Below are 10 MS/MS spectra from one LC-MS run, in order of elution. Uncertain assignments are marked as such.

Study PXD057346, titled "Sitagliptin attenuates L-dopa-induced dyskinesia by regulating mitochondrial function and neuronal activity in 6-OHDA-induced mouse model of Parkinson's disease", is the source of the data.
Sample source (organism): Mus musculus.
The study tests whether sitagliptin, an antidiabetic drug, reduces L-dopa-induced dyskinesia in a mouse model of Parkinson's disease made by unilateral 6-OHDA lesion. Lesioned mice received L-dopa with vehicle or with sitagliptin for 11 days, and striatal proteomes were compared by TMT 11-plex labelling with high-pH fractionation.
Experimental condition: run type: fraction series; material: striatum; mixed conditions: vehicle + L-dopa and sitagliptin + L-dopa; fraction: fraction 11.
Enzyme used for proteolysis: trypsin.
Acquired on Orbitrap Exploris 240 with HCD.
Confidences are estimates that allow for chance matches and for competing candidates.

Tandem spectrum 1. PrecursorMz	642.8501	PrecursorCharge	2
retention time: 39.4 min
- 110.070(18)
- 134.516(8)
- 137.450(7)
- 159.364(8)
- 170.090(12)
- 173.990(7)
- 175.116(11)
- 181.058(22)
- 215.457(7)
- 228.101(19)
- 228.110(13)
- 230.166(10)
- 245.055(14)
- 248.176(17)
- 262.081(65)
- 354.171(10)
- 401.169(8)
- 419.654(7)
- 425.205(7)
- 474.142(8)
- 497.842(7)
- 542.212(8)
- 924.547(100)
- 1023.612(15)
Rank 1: no confident match

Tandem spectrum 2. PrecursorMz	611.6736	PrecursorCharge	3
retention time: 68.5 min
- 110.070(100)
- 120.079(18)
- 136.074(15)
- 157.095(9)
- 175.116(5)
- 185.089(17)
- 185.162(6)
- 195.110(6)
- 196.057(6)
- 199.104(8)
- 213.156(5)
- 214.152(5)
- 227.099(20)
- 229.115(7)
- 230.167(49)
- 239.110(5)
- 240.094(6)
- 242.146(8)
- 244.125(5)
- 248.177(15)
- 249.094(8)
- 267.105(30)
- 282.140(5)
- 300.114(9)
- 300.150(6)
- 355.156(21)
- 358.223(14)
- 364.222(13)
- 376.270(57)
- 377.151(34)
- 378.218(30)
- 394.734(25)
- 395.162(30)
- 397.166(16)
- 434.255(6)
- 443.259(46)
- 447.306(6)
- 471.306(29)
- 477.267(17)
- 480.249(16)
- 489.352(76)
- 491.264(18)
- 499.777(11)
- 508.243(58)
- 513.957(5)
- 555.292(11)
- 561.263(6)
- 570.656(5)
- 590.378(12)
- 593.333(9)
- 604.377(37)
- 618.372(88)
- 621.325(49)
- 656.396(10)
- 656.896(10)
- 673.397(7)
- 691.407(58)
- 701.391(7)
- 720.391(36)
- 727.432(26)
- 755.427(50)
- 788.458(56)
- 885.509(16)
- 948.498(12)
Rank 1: unidentified

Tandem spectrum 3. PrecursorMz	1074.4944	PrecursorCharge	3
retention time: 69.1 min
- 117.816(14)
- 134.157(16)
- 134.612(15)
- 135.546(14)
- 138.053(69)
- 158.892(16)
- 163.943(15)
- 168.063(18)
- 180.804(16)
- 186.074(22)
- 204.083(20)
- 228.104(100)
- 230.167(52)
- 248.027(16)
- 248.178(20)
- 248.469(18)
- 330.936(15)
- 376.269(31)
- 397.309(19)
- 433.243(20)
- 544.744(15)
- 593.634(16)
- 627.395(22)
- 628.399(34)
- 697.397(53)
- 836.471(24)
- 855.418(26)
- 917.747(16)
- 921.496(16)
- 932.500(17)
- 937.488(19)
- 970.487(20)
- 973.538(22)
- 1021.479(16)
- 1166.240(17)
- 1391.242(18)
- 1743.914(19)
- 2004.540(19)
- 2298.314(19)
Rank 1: no confident match

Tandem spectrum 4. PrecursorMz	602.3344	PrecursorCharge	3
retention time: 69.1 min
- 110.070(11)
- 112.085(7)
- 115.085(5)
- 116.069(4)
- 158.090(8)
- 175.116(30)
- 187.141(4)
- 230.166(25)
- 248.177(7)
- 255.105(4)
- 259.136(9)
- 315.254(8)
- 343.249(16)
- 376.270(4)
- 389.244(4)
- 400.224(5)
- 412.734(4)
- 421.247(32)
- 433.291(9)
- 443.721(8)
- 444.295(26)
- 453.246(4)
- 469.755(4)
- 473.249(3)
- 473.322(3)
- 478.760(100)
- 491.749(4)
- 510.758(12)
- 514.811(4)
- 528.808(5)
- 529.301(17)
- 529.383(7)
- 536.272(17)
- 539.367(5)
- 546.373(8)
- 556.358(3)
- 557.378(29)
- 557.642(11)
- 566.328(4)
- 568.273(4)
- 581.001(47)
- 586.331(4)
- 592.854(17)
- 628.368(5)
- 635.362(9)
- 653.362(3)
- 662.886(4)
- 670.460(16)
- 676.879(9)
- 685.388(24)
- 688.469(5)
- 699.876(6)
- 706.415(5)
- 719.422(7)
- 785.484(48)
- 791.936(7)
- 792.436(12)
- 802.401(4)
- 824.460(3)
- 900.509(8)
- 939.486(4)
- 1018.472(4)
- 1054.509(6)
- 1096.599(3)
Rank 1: [TMT6plex]-QDLSETDQLLGK[TMT6plex]
How sure: 70%
Peak annotations:
- whole tag, 230.166
- y2, 433.291
- y3, 546.373
- b3, 586.331
- b5, 802.401
- y1, 376.270
- b7, 1018.472
- b2, 473.249

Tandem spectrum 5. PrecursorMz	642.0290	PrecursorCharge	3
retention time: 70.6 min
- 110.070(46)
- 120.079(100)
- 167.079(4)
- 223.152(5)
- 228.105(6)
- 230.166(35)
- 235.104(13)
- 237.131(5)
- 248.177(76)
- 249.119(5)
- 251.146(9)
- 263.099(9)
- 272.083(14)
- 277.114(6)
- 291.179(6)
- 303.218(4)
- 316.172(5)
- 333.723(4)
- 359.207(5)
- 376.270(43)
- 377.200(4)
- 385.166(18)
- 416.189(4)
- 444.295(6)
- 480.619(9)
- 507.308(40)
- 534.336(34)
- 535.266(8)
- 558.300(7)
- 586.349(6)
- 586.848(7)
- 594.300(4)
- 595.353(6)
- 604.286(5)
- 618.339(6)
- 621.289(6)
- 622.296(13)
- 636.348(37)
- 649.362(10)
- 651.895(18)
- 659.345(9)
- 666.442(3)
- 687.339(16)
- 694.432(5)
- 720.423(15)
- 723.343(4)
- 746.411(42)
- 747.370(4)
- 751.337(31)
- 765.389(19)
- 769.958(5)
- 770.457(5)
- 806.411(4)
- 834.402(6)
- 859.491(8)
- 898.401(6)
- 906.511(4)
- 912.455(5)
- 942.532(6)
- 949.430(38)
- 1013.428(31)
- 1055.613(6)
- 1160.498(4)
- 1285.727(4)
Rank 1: no reliable match

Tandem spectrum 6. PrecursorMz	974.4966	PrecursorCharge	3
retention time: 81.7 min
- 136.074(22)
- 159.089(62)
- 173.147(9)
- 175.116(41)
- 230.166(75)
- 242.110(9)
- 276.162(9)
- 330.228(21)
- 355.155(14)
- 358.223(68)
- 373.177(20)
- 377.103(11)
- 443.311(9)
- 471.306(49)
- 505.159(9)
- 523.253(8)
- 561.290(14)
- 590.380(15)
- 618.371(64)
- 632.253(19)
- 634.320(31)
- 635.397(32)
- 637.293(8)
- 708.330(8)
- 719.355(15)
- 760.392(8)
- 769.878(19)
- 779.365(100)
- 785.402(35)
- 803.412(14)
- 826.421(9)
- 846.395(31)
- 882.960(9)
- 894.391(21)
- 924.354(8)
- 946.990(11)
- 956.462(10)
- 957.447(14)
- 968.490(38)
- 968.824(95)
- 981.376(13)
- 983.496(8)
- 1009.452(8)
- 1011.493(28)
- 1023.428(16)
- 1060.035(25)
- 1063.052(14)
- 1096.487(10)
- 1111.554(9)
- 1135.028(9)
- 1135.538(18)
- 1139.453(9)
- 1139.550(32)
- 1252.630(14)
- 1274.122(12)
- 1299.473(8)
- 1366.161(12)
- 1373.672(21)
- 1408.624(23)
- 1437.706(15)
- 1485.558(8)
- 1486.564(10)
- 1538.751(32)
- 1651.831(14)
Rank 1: no reliable match

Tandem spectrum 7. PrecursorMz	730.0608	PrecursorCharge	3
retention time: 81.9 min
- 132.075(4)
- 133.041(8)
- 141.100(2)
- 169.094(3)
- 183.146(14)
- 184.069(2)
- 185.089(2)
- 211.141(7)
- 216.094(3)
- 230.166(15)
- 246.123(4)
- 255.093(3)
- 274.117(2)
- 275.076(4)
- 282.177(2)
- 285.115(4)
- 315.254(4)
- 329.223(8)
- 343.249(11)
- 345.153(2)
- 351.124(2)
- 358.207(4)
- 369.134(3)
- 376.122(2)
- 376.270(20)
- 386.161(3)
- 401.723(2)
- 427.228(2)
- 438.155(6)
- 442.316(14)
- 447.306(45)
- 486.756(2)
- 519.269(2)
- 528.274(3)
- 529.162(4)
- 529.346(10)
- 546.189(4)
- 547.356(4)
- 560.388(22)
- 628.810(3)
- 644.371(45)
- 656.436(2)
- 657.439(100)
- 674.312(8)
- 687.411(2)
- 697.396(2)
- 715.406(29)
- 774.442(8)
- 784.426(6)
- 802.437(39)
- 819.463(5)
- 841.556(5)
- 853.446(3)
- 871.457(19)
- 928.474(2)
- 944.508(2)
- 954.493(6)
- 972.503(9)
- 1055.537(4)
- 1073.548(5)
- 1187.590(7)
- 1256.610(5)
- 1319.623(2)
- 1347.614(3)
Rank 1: no reliable match

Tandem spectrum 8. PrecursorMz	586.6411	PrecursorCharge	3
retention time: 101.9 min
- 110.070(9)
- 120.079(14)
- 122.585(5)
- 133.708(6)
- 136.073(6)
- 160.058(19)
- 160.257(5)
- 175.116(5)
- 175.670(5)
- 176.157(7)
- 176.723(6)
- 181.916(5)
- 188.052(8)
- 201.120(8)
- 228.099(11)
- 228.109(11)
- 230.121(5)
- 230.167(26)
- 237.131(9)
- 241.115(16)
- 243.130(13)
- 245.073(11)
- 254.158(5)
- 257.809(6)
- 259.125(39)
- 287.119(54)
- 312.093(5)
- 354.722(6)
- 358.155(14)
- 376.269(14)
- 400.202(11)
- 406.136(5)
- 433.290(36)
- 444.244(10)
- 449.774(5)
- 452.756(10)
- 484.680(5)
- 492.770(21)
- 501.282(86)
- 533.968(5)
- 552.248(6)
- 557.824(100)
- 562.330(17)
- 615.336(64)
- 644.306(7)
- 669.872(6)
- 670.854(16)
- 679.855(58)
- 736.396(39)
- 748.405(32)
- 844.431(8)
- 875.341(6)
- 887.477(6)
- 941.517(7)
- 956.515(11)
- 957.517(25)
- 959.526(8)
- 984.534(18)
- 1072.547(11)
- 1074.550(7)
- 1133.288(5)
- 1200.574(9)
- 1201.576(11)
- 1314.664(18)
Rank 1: none found

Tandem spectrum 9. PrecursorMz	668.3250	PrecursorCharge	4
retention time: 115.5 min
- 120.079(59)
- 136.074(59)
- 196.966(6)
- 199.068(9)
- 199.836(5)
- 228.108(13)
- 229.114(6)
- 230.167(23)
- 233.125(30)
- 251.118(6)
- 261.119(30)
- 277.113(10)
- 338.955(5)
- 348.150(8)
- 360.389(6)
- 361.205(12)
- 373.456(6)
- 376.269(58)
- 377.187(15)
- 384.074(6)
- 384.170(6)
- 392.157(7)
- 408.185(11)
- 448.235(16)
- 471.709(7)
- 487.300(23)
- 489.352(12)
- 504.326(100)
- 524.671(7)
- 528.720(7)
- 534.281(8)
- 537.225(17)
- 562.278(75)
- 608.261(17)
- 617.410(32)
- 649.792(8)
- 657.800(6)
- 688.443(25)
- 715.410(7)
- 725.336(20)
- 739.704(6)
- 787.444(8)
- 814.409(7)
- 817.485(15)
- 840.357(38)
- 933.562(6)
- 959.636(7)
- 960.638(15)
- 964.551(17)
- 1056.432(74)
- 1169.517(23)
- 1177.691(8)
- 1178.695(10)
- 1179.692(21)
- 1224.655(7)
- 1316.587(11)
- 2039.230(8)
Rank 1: unknown

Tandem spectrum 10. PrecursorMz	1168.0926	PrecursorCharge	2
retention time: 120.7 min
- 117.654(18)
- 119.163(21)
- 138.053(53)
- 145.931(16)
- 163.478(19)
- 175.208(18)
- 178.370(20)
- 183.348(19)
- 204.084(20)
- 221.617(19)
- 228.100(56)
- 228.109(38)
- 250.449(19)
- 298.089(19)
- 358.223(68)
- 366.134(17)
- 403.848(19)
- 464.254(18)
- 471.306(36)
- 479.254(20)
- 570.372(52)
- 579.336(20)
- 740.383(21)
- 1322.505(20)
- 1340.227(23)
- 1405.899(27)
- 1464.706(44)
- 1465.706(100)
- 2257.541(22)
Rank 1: not identified